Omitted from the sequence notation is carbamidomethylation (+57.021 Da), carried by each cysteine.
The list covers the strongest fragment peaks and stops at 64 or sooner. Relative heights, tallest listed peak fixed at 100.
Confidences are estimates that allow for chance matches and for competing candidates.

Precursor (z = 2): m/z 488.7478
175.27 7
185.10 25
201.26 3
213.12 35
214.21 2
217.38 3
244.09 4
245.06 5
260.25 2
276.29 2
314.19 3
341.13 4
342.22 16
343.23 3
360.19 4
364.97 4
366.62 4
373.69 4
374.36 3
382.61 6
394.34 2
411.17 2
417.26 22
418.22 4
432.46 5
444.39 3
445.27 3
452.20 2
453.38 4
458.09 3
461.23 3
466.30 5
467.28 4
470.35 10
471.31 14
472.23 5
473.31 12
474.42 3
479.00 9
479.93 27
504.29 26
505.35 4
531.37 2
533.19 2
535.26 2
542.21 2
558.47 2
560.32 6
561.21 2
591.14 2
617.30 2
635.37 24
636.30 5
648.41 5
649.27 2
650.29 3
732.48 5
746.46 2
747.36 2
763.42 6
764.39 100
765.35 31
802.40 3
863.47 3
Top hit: LVEMSGGQR (confidence 0.99)
PTMs: none | Chemical formula: C39H69N13O14S | Precursor error: +0.3 ppm | Intensity explained: 70% | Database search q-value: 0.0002 | Source protein: Glutaredoxin (MXAN_4896, Q1D2S0) | Location: 44-52 | Species: Myxococcus xanthus | Neutral mass: 975.481 Da | Order not shown by the fragments: G7-Q8
Explained peaks: y1 (175.27); a2 (185.10); b2 (213.12); a3 (314.19); b3 (342.22); y3 (360.19); y4 (417.26); y4 M+1 (418.22); b4 (473.31); b4 M+1 (474.42); prec-H2O++ (479.93); y5 (504.29); y5 M+1 (505.35); b5-H2O (542.21); b5 (560.32); b5 M+1 (561.21); y6 (635.37); y6 M+1 (636.30); y7-H2O (746.46); y7-NH3 (747.36); y7 (764.39); y7 M+1 (765.35); b8 (802.40); y8 (863.47)

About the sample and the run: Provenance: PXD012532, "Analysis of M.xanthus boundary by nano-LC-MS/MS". The biological material was derived from Myxococcus xanthus DK 1622. Protease for the digest: trypsin. Precursors were fragmented using CID; instrument: LTQ Orbitrap Velos. Low-resolution MS/MS; allow 0.5 m/z on fragment masses.